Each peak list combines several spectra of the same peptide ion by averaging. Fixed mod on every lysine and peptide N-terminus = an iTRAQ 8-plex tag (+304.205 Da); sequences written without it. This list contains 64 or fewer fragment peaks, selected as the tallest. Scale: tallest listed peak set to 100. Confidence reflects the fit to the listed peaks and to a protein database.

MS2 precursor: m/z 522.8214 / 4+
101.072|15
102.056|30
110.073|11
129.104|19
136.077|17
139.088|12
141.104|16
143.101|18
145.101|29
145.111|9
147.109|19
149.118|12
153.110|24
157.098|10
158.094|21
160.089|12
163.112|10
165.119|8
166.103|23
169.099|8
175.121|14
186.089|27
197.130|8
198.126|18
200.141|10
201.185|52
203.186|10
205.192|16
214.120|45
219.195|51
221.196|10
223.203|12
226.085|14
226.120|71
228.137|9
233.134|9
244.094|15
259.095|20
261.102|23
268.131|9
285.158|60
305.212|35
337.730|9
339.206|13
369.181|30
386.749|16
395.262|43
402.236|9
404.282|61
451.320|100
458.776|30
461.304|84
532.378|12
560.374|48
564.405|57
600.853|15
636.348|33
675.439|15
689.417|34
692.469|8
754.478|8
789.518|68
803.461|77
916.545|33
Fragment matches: 101.072: immonium Q, 102.056: immonium E, 285.158: internal-VNA, 305.212: cleaved tag, 339.206: internal-PQL, 386.749: y4-NH3++, 395.262: y4++, 404.282: b1, 451.320: y1, 461.304: b2, 532.378: a3, 560.374: b3, 564.405: y2, 675.439: y3-NH3, 689.417: b4, 692.469: y3, 789.518: y4, 803.461: b5, 916.545: b6
Best match: VGVENLVNAVPQLK, 0.99
Modifications: only the fixed ones; Elemental formula: C80[13C]14H162N24[15N]2O26; Share of listed intensity explained: 49%; Bonds covered: 10 of 13; Taxon: Escherichia coli; Stretches of unproven order: V7-V10

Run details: Sample origin: Escherichia coli. The experiment used HCD for fragmentation.